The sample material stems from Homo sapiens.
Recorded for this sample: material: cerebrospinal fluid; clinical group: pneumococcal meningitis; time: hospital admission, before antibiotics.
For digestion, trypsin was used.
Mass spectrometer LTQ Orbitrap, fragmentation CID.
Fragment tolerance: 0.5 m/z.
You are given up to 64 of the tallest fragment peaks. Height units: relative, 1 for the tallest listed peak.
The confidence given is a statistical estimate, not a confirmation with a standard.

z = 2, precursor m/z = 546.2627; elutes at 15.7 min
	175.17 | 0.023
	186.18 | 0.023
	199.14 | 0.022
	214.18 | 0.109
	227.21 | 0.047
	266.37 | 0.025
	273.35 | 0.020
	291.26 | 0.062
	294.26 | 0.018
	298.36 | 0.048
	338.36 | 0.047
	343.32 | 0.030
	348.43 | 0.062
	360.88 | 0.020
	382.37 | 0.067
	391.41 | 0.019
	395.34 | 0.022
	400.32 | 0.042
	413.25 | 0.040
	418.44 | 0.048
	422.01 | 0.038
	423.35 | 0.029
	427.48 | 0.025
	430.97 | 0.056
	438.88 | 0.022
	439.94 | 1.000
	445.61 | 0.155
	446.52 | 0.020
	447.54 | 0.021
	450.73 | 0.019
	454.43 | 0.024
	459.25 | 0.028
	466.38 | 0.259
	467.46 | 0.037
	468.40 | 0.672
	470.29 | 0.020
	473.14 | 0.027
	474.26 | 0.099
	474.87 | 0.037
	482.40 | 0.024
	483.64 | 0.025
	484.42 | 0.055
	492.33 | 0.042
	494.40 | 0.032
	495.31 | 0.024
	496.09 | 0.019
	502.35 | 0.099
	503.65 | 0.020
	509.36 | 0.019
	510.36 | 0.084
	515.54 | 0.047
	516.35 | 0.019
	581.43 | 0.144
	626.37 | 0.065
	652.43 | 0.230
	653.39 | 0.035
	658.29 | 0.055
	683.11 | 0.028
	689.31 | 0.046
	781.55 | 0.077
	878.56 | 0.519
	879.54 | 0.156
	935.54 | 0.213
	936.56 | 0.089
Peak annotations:
175.17: y1 +R
338.36: y2 +Y
466.38: y3 +K
581.43: y4 +D
291.26: y4++
652.43: y5 +A
781.55: y6 +E
878.56: y7 +P
439.94: y7++
935.54: y8 +G
468.40: y8++
214.18: b2 +(+57.02)-VG
626.37: b6
186.18: a2
467.46: y3 isotope
653.39: y5 isotope
879.54: y7 isotope
936.56: y8 isotope
Top candidate: (+57.02)-VGPEADKYR
Estimated confidence: strong
Competing matches: n/a
Monoisotopic mass: 1090.5407 Da; Matched intensity: 68%; Bond coverage: 8 of 8; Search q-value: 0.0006; Protein: Fibrinogen gamma chain (FGG, P02679); Protein positions: 293-301; Organism: Homo sapiens; Neutral mass: 1090.511 Da; Stretches of unproven order: none